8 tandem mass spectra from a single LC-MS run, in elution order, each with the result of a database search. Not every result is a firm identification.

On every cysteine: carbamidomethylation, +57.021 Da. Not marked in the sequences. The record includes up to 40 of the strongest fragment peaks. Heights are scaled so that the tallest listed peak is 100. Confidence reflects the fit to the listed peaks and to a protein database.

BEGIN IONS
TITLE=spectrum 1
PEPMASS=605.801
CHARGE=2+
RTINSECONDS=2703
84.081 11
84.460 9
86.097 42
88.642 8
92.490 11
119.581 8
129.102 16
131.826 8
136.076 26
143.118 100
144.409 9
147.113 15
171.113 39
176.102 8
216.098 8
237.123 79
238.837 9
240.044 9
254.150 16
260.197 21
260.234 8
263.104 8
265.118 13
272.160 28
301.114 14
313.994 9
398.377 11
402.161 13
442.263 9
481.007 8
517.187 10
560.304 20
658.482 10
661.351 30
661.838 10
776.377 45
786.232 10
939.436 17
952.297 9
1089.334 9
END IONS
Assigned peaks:
y1	147.113
y2	260.197
y6	560.304
y7	661.351
y8	776.377
y9	939.436
b2	171.113
b3	272.160
y1-H2O	129.102
b3-H2O	254.150
a2	143.118
int(TGG)	216.098
int(TY-CO)	237.123
int(TY)	265.118
int(GGAD)	301.114
immonium K-NH3	84.081
immonium L/I	86.097
immonium Y	136.076
Sequence: GITYDTGGADIK, probability 0.99
Formula: C52H83N13O20
Theoretical neutral mass: 1209.5877 Da
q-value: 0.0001
Protein match: Zgc:152830 (zgc:152830, A0A671U9K6)
Residues: 265-276
Taxon: Sparus aurata

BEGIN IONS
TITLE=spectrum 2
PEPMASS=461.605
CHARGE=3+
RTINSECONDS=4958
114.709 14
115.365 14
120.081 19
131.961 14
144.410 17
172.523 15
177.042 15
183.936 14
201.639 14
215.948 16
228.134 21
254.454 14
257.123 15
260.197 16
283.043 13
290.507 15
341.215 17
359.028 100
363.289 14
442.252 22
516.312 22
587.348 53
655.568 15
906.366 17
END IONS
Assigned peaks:
y2	260.197
y5	516.312
y6	587.348
b2	228.134
b3	341.215
int(GAQ)	257.123
Sequence: VQLPSSLAAGAQLK, probability 0.90
Formula: C61H107N17O19
Theoretical neutral mass: 1381.7929 Da
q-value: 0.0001
Protein match: Dolichyl-diphosphooligosaccharide--protein glycosyltransferase subunit 1 (RPN1, A0A671VF76)
Residues: 112-125
Taxon: Sparus aurata

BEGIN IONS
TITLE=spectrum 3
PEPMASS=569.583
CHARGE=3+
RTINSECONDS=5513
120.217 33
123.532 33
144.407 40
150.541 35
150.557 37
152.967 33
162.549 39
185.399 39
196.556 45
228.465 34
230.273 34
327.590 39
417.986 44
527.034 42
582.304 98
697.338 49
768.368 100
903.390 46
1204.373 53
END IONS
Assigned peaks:
y4	582.304
y5	697.338
y6	768.368
Sequence: YCPTTCGVADYMLR, probability 0.60

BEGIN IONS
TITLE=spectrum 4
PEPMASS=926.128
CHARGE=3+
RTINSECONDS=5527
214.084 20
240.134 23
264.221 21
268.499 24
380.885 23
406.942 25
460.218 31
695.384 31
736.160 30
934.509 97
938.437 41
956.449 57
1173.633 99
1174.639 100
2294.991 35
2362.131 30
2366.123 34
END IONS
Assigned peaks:
y7	695.384
y10	934.509
y13	1173.633
b9	956.449
b9-H2O	938.437
int(PAA)	240.134
int(PAYQ)	460.218
y13 13C	1174.639
Sequence: EPSAPNFNVPAYQSTPAAPAAGPTPAPR, probability 0.60

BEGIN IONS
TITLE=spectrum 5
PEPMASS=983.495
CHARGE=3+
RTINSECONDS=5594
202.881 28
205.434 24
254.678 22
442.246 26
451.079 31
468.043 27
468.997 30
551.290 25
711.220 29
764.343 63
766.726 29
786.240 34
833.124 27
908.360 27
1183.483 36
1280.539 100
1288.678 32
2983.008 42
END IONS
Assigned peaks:
y7	764.343
y11	1183.483
y12	1280.539
b12	1288.678
Sequence: LSKPASLNSYVQPVALPTSCAPAGTMCK, probability 0.60

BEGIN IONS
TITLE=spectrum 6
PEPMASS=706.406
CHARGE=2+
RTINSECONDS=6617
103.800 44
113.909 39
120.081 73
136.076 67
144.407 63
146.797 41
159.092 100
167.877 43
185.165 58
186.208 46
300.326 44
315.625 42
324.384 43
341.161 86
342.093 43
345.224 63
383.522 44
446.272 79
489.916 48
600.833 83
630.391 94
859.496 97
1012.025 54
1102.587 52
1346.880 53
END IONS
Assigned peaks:
y3	345.224
y4	446.272
y6	630.391
y8	859.496
y10	1102.587
a2	185.165
int(PGW)	341.161
immonium W	159.092
Sequence: LVPGWTQAITIGR, probability 0.90
Formula: C65H106N18O17
Theoretical neutral mass: 1410.7983 Da
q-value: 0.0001
Protein match: Isocitrate dehydrogenase [NADP] (IDH2, A0A671XGY4)
Residues: 160-172
Taxon: Sparus aurata

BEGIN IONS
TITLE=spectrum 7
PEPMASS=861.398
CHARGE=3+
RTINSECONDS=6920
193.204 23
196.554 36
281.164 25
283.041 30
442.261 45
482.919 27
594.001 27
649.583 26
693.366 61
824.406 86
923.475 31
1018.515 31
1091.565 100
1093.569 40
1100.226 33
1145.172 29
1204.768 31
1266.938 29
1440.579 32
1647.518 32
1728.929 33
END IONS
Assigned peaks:
y6	693.366
y7	824.406
y8	923.475
y10	1091.565
Sequence: LENGPTNVGDEYSDPAVMNYLGAR, probability 0.60

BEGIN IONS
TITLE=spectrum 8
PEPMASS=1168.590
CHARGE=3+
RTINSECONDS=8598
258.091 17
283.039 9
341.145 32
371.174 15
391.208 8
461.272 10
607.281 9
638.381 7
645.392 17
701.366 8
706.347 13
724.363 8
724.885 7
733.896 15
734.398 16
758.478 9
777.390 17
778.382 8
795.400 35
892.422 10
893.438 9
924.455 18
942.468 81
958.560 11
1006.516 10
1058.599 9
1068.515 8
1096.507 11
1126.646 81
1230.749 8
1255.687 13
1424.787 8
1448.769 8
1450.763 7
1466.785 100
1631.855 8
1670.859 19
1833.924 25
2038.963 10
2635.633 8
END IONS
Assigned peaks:
y4	461.272
y6	645.392
y7	758.478
y9	958.560
y11	1126.646
y12	1255.687
y14	1466.785
y14++	733.896
y17	1833.924
b7	724.363
b8	795.400
b9	942.468
y14-H2O	1448.769
y14-H2O++	724.885
b6-H2O	607.281
b7-H2O	706.347
b8-H2O	777.390
b9-H2O	924.455
int(PC)	258.091
int(PNE)	341.145
int(PCI)	371.174
y14++ 13C	734.398
Sequence: EHGLSTVAFPCISTGIYGFPNEPAAEIALNTVK, probability 0.90
Formula: C158H243N39O49S
Theoretical neutral mass: 3502.7443 Da
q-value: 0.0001
Protein match: Mono-ADP ribosylhydrolase 2 (macrod2, A0A671YPJ0)
Residues: 168-200
Taxon: Sparus aurata

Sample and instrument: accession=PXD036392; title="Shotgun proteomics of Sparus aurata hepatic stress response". Organism of origin: Sparus aurata. Recorded for this sample: material: liver; trial: net handling; time: 45 days. The peptides result from digestion with trypsin. Instrument for these spectra: Q Exactive.